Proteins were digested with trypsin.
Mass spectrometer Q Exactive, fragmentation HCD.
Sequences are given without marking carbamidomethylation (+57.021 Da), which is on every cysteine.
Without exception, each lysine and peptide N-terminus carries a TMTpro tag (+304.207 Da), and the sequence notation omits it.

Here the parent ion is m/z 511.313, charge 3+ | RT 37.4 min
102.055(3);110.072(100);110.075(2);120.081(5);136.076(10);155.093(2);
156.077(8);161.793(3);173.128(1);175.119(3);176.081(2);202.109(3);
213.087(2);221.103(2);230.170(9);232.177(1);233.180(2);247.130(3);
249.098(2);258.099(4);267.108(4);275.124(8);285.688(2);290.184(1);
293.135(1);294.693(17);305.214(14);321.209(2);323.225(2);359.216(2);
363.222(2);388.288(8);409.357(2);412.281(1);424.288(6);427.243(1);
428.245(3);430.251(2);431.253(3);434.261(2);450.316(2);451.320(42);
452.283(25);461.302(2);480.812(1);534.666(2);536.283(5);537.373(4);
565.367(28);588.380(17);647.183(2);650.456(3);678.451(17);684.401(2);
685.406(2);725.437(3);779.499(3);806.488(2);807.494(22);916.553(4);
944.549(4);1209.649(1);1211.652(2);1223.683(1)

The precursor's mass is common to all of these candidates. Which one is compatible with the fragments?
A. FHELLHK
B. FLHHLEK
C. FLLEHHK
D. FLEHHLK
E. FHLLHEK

The answer is C. b and y ions matched in the spectrum: 5 for A, 3 for B, 10 for C, 3 for D and 3 for E.

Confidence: 99%
Identified fragments: 102.055 [imm E], 110.072 [imm H], 120.081 [imm F], 247.130 [internal HH-CO], 249.098 [internal EH-H2O], 267.108 [internal EH], 275.124 [internal HH], 294.693 [y2++], 305.214 [intact tag], 363.222 [y3++], 424.288 [a1+], 451.320 [y1+], 452.283 [b1+], 537.373 [a2+], 565.367 [b2+], 588.380 [y2+], 650.456 [a3+], 678.451 [b3+], 725.437 [y3+], 779.499 [a4+], 807.494 [b4+], 916.553 [a5+], 944.549 [b5+]